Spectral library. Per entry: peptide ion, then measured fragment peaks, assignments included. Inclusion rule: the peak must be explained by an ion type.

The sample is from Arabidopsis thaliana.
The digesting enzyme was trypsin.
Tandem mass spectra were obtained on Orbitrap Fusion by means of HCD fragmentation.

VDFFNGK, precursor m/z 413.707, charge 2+
84.081 = 8 "imm K-NH3"
120.081 = 100 "imm F"
129.102 = 20 "y1-H2O"
147.113 = 13 "y1"
187.108 = 49 "a2"
204.134 = 51 "y2"
215.103 = 34 "b2"
235.107 = 26 "int(DF-CO)"
262.119 = 15 "int(FN)"
263.103 = 25 "int(DF)"
301.151 = 36 "y3-NH3"
318.177 = 72 "y3"
410.169 = 11 "int(DFF)"
448.219 = 21 "y4-NH3"
465.246 = 53 "y4"
595.287 = 9 "y5-NH3"
612.315 = 35 "y5"
709.331 = 10 "y6-H2O"
727.341 = 44 "y6"
Match confidence: 99%

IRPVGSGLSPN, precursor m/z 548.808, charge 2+
86.097 = 8 "imm L/I"
129.104 = 3 "int(VG-CO)"
133.062 = 6 "y1"
157.098 = 3 "int(VG)"
185.095 = 5 "int(SP)"
212.104 = 2 "y2-H2O"
213.090 = 12 "y2-NH3"
230.117 = 100 "y2"
253.170 = 8 "b2-NH3"
270.197 = 6 "b2"
300.122 = 2 "y3-NH3"
317.151 = 14 "y3"
425.256 = 2 "b9-H2O(2+)"
434.260 = 3 "b9(2+)"
466.316 = 2 "b4"
482.785 = 3 "b10(2+)"
610.377 = 3 "b6"
667.400 = 8 "b7"
752.490 = 19 "a8"
780.485 = 19 "b8"
839.523 = 31 "a9"
849.510 = 24 "b9-H2O"
867.520 = 58 "b9"
Match confidence: 99%

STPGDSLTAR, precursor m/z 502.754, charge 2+
86.096 = 18 "imm L/I"
155.081 = 7 "int(PG)"
161.092 = 10 "a2"
175.119 = 5 "y1"
189.086 = 9 "b2"
201.123 = 9 "int(SL)"
246.156 = 6 "y2"
270.109 = 7 "int(PGD)"
347.203 = 5 "y3"
399.709 = 8 "y8-H2O(2+)"
408.715 = 100 "y8(2+)"
493.744 = 4 "parent-H2O(2+)"
547.321 = 20 "y5"
662.346 = 15 "y6"
719.367 = 46 "y7"
816.420 = 34 "y8"
Match confidence: 99%

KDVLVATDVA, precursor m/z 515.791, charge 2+
84.080 = 55 "imm K-NH3"
86.096 = 100 "imm L/I"
90.054 = 25 "y1"
171.113 = 12 "y2-H2O"
189.123 = 41 "y2"
244.129 = 33 "b2"
270.108 = 44 "int(ATD-H2O)"
288.119 = 41 "int(ATD)"
316.148 = 9 "int(TDV)"
325.185 = 9 "b3-H2O"
328.187 = 20 "int(DVL)"
343.197 = 33 "b3"
355.214 = 18 "b7-H2O(2+)"
387.189 = 24 "y4-H2O"
456.281 = 37 "b4"
527.353 = 11 "a5"
555.350 = 75 "b5"
626.385 = 39 "b6"
842.460 = 53 "b8"
Match confidence: 99%

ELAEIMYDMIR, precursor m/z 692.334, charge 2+
102.055 = 6 "a1"
136.076 = 4 "imm Y"
175.119 = 15 "y1"
201.087 = 29 "int(AE)"
215.139 = 51 "a2"
225.123 = 8 "b2-H2O"
243.134 = 29 "b2"
296.162 = 17 "b3-H2O"
314.170 = 17 "b3"
410.137 = 6 "int(MYD)"
419.244 = 21 "y3"
425.204 = 19 "b4-H2O"
443.216 = 14 "b4"
534.273 = 17 "y4"
697.335 = 44 "y5"
828.376 = 100 "y6"
941.460 = 68 "y7"
1070.504 = 33 "y8"
1141.538 = 51 "y9"
Match confidence: 99%

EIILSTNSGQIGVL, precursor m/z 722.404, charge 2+
129.102 = 47 "int(GV-CO)"
132.101 = 20 "y1"
157.097 = 29 "int(GV)"
171.112 = 11 "int(IG)"
186.087 = 9 "int(GQ)"
201.123 = 21 "int(LS)"
215.139 = 70 "a2"
216.097 = 9 "int(TN)"
225.123 = 15 "b2-H2O"
227.175 = 9 "int(II)"
231.170 = 29 "y2"
243.134 = 100 "b2"
270.181 = 16 "y3-H2O"
273.119 = 9 "int(SGQ)"
288.192 = 7 "y3"
338.207 = 35 "b3-H2O"
356.218 = 69 "b3"
387.163 = 9 "int(NSGQ)"
401.277 = 9 "y4"
451.292 = 22 "b4-H2O"
469.302 = 21 "b4"
538.322 = 12 "b5-H2O"
556.335 = 10 "b5"
639.371 = 8 "b6-H2O"
753.420 = 7 "b7-H2O"
840.443 = 12 "b8-H2O"
858.448 = 25 "b8"
897.467 = 9 "b9-H2O"
915.482 = 9 "b9"
1025.530 = 14 "b10-H2O"
1026.516 = 11 "b10-NH3"
1043.539 = 34 "b10"
1213.633 = 7 "b12"
Match confidence: 99%